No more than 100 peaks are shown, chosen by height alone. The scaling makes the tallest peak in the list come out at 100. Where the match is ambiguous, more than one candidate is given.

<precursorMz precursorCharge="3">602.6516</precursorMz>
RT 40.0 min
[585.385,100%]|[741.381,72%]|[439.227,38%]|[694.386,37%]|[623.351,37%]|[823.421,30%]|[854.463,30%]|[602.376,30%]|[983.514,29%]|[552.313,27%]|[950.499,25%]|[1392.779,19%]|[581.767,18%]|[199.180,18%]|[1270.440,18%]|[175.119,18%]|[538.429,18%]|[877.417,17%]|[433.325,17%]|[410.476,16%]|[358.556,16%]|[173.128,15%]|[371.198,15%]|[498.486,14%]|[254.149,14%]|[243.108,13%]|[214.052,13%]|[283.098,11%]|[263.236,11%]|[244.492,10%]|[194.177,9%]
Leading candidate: LIRENDLEEAALYTR (0.99)
PTMs: none | Elemental formula: C78H128N22O27 | Theoretical neutral mass: 1804.9319 Da | Intensity explained: 46% | Backbone bonds with an ion: 8 of 14 | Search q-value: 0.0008
Assignments: 175.12 (y1), 199.18 (a2), 371.20 (b6++), 439.23 (y3), 552.31 (y4), 623.35 (y5), 694.39 (y6), 741.38 (b6), 823.42 (y7), 854.46 (b7), 983.51 (b8)

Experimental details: The sample analysed here came from Arabidopsis thaliana. GSrhino tag affinity purification on IgG magnetic beads from total protein extracts (some with DSP cross-linking or digitonin, or TAP), on-bead or in-solution Trypsin/Lys-C digestion, label-free LC-MS/MS on LTQ Orbitrap Velos or Q Exactive. The digesting enzyme was trypsin.